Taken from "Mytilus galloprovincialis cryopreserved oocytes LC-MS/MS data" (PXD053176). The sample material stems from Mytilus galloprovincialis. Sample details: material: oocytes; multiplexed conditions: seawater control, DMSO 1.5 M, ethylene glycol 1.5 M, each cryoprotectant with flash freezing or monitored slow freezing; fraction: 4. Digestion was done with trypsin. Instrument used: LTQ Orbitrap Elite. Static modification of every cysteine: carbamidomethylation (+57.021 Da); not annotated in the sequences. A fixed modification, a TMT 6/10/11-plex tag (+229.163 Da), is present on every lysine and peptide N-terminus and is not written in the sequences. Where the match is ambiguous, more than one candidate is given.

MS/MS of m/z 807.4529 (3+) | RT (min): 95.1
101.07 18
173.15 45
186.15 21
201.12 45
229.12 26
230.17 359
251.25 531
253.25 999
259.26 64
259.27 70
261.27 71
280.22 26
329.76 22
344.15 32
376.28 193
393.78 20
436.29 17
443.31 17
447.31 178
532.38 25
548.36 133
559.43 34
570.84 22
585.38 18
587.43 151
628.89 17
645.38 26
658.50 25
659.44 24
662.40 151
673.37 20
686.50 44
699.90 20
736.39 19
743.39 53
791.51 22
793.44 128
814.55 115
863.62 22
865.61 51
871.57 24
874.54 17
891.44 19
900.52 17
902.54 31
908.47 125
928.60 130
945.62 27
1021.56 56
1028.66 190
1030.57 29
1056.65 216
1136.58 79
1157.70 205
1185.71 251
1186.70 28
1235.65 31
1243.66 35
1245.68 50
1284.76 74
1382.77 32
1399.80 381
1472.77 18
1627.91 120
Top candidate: KVQGGQEVDIN[+0.9840]MNTAK, confident, 99%
PTMs: deamidation on N11; Monoisotopic mass: 2419.3349 Da; Share of listed intensity explained: 60%; Bond coverage: 15 of 15; Species: Mytilus galloprovincialis
Fragment ions:
* 1399.80 = b9
* 230.17 = whole tag
* 1185.71 = b7
* 1056.65 = b6
* 1157.70 = a7
* 376.28 = y1
* 1028.66 = a6
* 447.31 = y2
* 587.43 = b1
* 662.40 = y4
* 548.36 = y3
* 928.60 = b5
* 793.44 = y5
* 908.47 = y6
* 1627.91 = b11
* 814.55 = b3
* 1136.58 = y8
* 1284.76 = b8
* 1021.56 = y7
* 201.12 = EV-CO internal
* 686.50 = b2
* 559.43 = a1
* 1382.77 = b9-NH3
* 344.15 = EVD internal
* 1235.65 = y9
* 229.12 = EV internal
* 645.38 = y4-NH3
* 658.50 = a2
* 871.57 = b4
* 891.44 = y6-NH3
* 101.07 = imm(Q)
* 436.29 = b4++